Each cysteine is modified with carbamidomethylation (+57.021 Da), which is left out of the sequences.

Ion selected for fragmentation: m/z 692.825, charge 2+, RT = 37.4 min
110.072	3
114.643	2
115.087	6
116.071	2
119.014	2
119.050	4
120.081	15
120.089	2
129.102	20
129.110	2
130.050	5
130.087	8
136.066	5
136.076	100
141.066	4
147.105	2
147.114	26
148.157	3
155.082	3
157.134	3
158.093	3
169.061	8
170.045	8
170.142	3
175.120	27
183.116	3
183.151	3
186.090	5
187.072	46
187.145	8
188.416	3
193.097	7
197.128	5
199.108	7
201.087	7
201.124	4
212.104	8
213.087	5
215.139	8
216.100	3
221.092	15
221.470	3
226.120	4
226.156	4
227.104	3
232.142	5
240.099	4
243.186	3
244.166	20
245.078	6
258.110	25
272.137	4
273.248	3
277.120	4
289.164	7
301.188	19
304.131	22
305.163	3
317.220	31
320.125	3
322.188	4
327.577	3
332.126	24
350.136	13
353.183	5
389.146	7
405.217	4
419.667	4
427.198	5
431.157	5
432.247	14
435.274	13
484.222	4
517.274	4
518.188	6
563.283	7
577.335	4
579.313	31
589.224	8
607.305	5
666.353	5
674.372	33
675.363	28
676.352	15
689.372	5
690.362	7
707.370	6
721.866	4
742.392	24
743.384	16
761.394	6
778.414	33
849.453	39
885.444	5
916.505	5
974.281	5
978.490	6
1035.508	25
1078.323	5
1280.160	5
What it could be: {"EGYGEAAQFDGLK": "firm"}
Modified residues: none
Cleavages seen: 10 of 12
Source protein: Protein-arginine deiminase type-1 (PADI1, Q9ULC6)
Protein positions: 508-520
Protein's organism: Homo sapiens
Precursor neutral mass: 1383.635 Da
Residues whose order the peaks leave open: E1-G2, G11-L12
Interpreted peaks: 120.081: imm. F | 129.102: y1-H2O | 130.087: y1-NH3 | 136.076: imm. Y | 147.114: y1 | 169.061: b2-H2O | 187.072: b2 | 193.097: int GY-CO | 201.087: int EA | 221.092: int GY | 240.099: int GEA-H2O | 258.110: int GEA | 317.220: y3 | 320.125: int FDG | 332.126: b3-H2O | 350.136: b3 | 389.146: b4-H2O | 432.247: y4 | 518.188: b5-H2O | 579.313: y5 | 589.224: b6-H2O | 689.372: y6-H2O | 707.370: y6 | 761.394: y7-NH3 | 778.414: y7 | 849.453: y8 | 978.490: y9 | 1035.508: y10

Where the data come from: The sample was sourced from Homo sapiens. Fragmentation was carried out by HCD.